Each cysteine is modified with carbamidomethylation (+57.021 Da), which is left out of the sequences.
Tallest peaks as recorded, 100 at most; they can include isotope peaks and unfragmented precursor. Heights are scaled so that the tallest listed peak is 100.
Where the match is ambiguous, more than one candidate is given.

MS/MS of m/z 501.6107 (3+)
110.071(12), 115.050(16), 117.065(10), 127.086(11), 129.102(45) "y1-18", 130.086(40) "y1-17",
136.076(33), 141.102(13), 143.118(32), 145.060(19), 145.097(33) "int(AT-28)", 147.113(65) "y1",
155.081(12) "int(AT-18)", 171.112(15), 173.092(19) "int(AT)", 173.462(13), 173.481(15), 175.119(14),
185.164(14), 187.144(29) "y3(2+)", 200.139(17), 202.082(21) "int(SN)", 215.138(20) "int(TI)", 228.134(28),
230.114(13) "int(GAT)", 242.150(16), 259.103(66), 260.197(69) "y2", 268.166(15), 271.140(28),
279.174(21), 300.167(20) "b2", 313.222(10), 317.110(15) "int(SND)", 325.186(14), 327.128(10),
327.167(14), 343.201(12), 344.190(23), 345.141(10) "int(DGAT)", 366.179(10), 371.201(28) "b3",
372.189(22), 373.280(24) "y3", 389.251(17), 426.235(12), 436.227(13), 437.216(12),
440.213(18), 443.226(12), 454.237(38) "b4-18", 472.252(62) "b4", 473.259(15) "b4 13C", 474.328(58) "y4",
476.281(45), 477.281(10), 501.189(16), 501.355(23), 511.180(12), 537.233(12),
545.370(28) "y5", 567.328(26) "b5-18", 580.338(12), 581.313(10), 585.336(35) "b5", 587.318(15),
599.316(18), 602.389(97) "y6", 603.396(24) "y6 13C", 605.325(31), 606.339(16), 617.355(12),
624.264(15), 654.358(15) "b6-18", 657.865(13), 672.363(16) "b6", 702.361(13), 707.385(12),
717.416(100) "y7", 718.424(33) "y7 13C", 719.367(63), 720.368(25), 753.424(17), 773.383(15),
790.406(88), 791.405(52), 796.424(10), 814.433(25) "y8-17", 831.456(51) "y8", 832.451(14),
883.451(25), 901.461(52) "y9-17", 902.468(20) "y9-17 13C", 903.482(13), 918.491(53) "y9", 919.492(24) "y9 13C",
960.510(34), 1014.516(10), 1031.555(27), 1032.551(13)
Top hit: GK(gg)ATISNDGATILK
Confidence: 99%
Mods: a diglycine remnant of ubiquitin on K2
Calculated mass: 1501.8100 Da
Precursor error: +0.2 ppm
Matched intensity: 49%
Backbone bonds with an ion: 12 of 13
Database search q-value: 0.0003
Taxon: Mus musculus
Precursor neutral mass: 1501.810 Da

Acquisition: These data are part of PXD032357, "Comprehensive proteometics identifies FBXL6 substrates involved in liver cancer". The sample is from Mus musculus. The sample: material: liver tissue; health: hepatocellular carcinoma. The proteins had been digested by trypsin. The spectra come from Orbitrap Fusion, and fragmentation was by HCD.